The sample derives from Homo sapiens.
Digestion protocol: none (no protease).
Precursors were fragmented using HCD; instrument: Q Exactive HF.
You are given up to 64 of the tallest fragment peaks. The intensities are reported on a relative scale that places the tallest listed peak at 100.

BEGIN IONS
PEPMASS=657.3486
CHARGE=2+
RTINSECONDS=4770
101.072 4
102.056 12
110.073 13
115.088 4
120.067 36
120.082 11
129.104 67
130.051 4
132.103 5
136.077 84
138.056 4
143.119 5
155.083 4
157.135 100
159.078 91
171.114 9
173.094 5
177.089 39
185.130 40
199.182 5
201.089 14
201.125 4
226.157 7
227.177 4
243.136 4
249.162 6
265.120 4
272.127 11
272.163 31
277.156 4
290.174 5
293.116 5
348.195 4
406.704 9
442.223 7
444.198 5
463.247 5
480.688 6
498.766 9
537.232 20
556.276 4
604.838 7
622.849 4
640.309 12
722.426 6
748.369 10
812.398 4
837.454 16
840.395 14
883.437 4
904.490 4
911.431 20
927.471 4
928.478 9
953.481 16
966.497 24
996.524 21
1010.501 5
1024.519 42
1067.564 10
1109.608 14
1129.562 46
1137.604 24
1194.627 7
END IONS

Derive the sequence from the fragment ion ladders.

Converting the precursor at m/z 657.3486 (2+) to neutral mass gives 1312.683 Da.

Series: y; read from: C-terminus; start: water plus a proton (19.018):
y1 120.067: +101.049 = T
y2 177.089: +57.022 = G
y3 290.174: +113.085 = L/I
y? 722.426: +432.252 = an unresolved gap
y? 837.454: +115.028 = D
y? 966.497: +129.043 = E
y? 1129.562: +163.065 = Y
Final y -> MH+: 184.13 = possibly A + L/I

b series, reading in from the N-terminus, initial value a proton (1.007):
b2 185.130: +184.123 = possibly A + L/I
b3 348.195: +163.065 = Y
b? 748.369: +400.174 = an unresolved gap
b? 911.431: +163.062 = Y
b? 1024.519: +113.088 = L/I
b? 1137.604: +113.085 = L/I
b? 1194.627: +57.023 = G
The whole peptide (MH+ - H2O) lies 101.05 above the last b ion, matching T

Across the two ladders, b 748.369 to the complement of y 722.426: 156.10 = R

Putting the steps together: (184.123 Da)YEDRYLLGT. This is not a full sequence. Read L as L or I.

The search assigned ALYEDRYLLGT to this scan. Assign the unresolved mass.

Gap 184.123 -> AL (184.121)
Calculated mass 1312.666 Da; observed 1312.683 Da.

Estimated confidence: almost certain
Assigned peaks: y1 = 120.067; y2 = 177.089; y3 = 290.174; y6 = 722.426; y7 = 837.454; y8 = 966.497; y9 = 1129.562; b2 = 185.130; b3 = 348.195; b6 = 748.369; b7 = 911.431; b8 = 1024.519; b9 = 1137.604; b10 = 1194.627; y1-H2O = 102.056; y2-H2O = 159.078; y3-H2O = 272.163; y9-H2O++ = 556.276; a2 = 157.135; a7 = 883.437; a8 = 996.524; a9 = 1109.608; internal-LG-CO = 143.119; internal-LG = 171.114; internal-LL-CO = 199.182; internal-LL = 227.177; internal-LY-CO = 249.162; internal-YE-CO = 265.120; internal-LY = 277.156; internal-YE = 293.116; imm(Y) = 136.077